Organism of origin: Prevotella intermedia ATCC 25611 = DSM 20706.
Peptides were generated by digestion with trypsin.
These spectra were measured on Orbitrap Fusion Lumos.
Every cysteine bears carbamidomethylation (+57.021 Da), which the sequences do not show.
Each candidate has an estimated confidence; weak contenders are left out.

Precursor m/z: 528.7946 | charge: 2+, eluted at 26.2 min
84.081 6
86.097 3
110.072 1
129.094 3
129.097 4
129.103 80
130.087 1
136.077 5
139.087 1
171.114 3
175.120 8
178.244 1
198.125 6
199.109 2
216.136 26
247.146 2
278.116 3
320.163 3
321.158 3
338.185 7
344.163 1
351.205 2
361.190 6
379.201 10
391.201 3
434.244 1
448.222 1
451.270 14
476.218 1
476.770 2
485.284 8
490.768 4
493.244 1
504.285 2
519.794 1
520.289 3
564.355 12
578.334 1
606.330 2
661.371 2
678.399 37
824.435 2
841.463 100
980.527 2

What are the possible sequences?
SKYNIIYR
How sure: 99%

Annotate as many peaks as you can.
175.12: y1 | 338.19: y2 | 451.27: y3 | 564.36: y4 | 678.40: y5 | 841.46: y6 | 485.28: y7 2+ | 216.14: b2 | 379.20: b3 | 493.24: b4 | 606.33: b5 | 321.16: y2-NH3 | 434.24: y3-NH3 | 661.37: y5-NH3 | 824.44: y6-NH3 | 476.77: y7-NH3 2+ | 198.13: b2-H2O | 199.11: b2-NH3 | 361.19: b3-H2O | 476.22: b4-NH3 | 351.21: a3 | 578.33: a5 | 519.79: precursor-H2O 2+ | 520.29: precursor-NH3 2+ | 278.12: internal YN | 391.20: internal YNI | 504.29: internal YNII | 84.08: imm. K-NH3 | 86.10: imm. L/I | 136.08: imm. Y

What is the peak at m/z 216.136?
At m/z 216.136 the ion is b2, which denotes the first 2 residues (SK), charge 1+.

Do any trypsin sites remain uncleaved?
Number missed: 1, directly after K2.

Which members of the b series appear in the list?
b2, b3, b4 and b5.

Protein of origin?
Gliding motility protein GldL (gldL, A0A1P8JJC8), residues 5 to 12 (shared; other genes: 9).